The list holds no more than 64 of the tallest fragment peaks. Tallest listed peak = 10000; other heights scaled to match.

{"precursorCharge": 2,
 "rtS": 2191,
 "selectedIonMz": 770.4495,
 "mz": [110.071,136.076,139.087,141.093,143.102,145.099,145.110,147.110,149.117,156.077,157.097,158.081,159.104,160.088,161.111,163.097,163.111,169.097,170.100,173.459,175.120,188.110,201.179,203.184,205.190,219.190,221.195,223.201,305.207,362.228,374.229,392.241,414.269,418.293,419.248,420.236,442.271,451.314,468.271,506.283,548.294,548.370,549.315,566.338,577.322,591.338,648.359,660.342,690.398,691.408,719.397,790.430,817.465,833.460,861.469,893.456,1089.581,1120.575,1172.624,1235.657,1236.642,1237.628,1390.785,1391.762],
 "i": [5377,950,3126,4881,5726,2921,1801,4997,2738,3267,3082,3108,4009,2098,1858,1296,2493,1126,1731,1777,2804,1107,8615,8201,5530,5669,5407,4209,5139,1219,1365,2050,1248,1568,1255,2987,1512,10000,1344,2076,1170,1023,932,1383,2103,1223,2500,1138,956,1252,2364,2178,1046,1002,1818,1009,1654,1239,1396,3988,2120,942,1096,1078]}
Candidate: [+304.2054]-SNAAAAALDK[+304.2054] (firm, 99%)
Mods: an iTRAQ 8-plex tag on the N-terminus and an iTRAQ 8-plex tag on K10
Molecular formula: C52[13C]14H114N18[15N]2O21
Theoretical neutral mass: 1538.8878 Da
Share of listed intensity explained: 17%
Backbone bonds with an ion: 9 of 9
Observed mass: 1538.884 Da
Stretches of unproven order: none
Ion assignments: {"b1": 392.241, "y1": 451.314, "b2": 506.283, "y2-NH3": 549.315, "y2": 566.338, "b3": 577.322, "b4": 648.359, "b5": 719.397, "b6": 790.430, "b7": 861.469, "b9": 1089.581}

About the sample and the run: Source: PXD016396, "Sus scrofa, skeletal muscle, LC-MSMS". Species of origin: Sus scrofa domesticus. Experimental condition: run type: fraction series; strain: Duroc x Landrace x Large White crossbred; material: longissimus dorsi skeletal muscle; multiplexed diets: control (1.31% lysine), lysine deficiency (0.83% lysine), lysine rescue, pooled reference; fraction: 10. The sample was digested using trypsin. Peptides were fragmented with HCD and the spectra were recorded on Orbitrap Fusion.